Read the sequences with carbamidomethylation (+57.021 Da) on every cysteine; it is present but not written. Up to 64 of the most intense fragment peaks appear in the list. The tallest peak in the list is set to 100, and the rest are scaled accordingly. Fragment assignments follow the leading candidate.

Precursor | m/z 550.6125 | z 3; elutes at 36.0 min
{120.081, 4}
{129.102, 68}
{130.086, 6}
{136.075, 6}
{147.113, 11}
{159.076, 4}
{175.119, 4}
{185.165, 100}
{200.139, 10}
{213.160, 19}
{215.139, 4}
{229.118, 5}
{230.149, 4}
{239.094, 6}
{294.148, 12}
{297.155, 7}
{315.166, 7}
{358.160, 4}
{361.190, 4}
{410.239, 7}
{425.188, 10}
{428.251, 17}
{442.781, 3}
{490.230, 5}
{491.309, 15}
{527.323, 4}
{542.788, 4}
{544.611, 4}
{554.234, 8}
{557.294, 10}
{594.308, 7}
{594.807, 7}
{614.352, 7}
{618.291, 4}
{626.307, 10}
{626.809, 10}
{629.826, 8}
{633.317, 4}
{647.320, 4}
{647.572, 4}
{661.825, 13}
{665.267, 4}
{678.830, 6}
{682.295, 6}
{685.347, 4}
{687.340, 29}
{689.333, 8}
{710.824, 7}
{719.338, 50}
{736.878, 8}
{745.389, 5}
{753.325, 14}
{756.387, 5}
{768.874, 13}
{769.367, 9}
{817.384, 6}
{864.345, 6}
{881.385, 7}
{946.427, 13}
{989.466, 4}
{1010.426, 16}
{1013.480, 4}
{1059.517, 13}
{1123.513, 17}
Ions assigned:
129.102 y1-H2O
130.086 y1-NH3
147.113 y1
185.165 a2
200.139 AK internal
213.160 b2
230.149 y2-CH4SO
294.148 y2
315.166 DAK internal
361.190 y3-CH4SO
425.188 y3
428.251 DAKL internal
490.230 y4-CH4SO
527.323 b5
544.611 parent-H2O 3+
554.234 y4
594.308 y10-CH4SO 2+
594.807 y10-CH4SO 2+ M+1
618.291 y5-CH4SO
626.307 y10 2+
626.809 y10 2+ M+1
629.826 y11-CH4SO 2+
661.825 y11 2+
665.267 y5-NH3
682.295 y5
687.340 y12-CH4SO 2+
710.824 y12-NH3 2+
719.338 y12 2+
736.878 y13-CH4SO 2+
753.325 y6
768.874 y13 2+
817.384 y7-CH4SO
881.385 y7
946.427 y8-CH4SO
1010.426 y8
1059.517 y9-CH4SO
1123.513 y9
Matches:
* LVDAKLEQAQEMM[Oxidation]K: probable
Mods: oxidation on M13
Molecular formula: C69H120N18O24S2
Explained intensity: 78%
Measured neutral mass: 1648.816 Da
Residues whose order the peaks leave open: none

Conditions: The origin of the sample is Homo sapiens. The peptides result from digestion with trypsin. Fragmentation: HCD.